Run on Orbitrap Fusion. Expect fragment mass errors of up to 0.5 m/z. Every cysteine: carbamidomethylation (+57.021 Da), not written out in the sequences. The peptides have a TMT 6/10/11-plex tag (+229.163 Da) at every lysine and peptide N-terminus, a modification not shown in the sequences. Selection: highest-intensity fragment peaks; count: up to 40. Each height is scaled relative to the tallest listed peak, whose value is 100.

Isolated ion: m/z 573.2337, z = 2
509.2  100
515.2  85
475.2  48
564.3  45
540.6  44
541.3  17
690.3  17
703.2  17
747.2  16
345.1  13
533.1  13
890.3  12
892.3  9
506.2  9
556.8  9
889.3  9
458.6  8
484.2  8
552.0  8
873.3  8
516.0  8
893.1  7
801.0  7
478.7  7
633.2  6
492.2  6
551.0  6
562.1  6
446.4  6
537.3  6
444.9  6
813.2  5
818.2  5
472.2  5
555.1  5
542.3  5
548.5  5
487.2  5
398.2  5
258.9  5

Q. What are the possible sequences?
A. DGCAGGGS[Phospho]R (99%)

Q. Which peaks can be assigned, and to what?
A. b1 345.1 | b3 562.1 | p-H2O²⁺ 564.3 | b4 633.2 | b5 690.3 | y8-H3PO4 703.2 | b6 747.2 | b8-H3PO4 873.3

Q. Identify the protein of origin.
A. Ectonucleotide pyrophosphatase/phosphodiesterase family member 1 (ENPP1, P22413), residues 4 to 12.

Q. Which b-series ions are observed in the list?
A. b1, b3, b4, b5 and b6.

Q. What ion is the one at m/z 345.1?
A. m/z 345.1 = b1; the first residue (D), charge 1+.